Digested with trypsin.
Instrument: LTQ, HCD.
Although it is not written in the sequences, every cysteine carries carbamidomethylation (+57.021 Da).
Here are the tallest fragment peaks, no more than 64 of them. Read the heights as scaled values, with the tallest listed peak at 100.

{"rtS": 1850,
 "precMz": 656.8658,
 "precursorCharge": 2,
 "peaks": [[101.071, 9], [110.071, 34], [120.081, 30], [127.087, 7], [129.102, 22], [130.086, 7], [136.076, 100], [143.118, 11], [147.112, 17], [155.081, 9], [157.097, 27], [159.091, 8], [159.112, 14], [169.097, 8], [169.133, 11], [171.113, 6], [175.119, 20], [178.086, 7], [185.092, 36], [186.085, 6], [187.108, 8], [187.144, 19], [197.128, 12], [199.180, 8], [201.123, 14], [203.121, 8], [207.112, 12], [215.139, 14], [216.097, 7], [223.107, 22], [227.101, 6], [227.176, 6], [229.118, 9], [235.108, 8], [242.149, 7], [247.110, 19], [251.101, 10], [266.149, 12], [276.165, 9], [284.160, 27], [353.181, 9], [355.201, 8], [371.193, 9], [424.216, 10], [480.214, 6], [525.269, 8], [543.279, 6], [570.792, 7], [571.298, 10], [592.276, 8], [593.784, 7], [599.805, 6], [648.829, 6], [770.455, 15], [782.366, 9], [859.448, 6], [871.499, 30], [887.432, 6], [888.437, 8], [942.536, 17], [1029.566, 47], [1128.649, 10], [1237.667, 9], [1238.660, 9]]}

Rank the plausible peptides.
SPVSATLPQIGSR (prob. 99%)

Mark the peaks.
{"y1": 175.119, "y7": 770.455, "y8": 871.499, "y9": 942.536, "y10": 1029.566, "b2": 185.092, "b3": 284.160, "b4": 371.193, "b6": 543.279, "b3-18": 266.149, "b4-18": 353.181, "b5-18": 424.216, "b6-18": 525.269, "a2": 157.097, "immonium Q": 101.071}